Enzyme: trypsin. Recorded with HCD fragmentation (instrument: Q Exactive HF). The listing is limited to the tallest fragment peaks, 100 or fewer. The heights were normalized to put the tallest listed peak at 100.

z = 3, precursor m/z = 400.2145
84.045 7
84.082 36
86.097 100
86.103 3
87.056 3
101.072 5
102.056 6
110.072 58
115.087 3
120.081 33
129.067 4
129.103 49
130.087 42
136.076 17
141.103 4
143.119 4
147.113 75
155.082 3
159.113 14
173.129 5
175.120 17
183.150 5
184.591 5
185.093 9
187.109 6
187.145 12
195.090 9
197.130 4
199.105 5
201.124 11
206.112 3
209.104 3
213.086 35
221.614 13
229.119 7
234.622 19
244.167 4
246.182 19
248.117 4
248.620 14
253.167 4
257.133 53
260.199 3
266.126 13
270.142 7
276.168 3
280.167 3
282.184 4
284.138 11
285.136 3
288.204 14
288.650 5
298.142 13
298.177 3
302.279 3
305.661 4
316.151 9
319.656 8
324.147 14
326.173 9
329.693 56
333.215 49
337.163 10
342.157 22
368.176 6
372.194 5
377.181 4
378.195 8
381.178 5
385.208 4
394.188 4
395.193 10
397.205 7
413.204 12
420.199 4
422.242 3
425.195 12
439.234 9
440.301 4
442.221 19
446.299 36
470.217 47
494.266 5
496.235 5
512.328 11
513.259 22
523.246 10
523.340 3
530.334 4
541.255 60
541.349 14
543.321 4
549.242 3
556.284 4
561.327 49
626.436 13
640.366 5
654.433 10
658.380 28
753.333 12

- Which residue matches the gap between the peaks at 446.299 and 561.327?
  The gap is 115.028, which matches aspartate (D), residue mass 115.027.

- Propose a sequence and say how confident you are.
  GFHGAAPDISVK (high, 99%)

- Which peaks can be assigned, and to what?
  m/z 86.10: imm(L/I)
m/z 147.11: y1
m/z 541.26: b6
m/z 110.07: imm(H)
m/z 329.69: y6++
m/z 561.33: y5
m/z 333.22: y3
m/z 129.10: y1-H2O
m/z 470.22: b5
m/z 130.09: y1-NH3
m/z 84.08: imm(K-NH3)
m/z 446.30: y4
m/z 213.09: internal PD
m/z 120.08: imm(F)
m/z 658.38: y6
m/z 342.16: b3
m/z 513.26: a6
m/z 246.18: y2
m/z 442.22: a5
m/z 159.11: internal SV-CO
m/z 324.15: b3-H2O
m/z 298.14: internal DIS-H2O
m/z 266.13: internal HGA
m/z 753.33: b8
m/z 413.20: internal PDIS
m/z 201.12: internal IS
m/z 523.25: b6-H2O
m/z 337.16: internal HGAA
m/z 326.17: internal PDI
m/z 185.09: internal PD-CO
m/z 316.15: internal DIS
m/z 195.09: internal HG
m/z 319.66: b7++
m/z 229.12: internal DI
m/z 187.11: internal SV
m/z 640.37: y6-H2O
m/z 101.07: internal GA-CO
m/z 173.13: internal IS-CO
m/z 129.07: internal GA
m/z 543.32: y5-H2O
m/z 285.14: internal FH

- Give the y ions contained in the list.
  y1, y2, y3, y4, y5 and y6.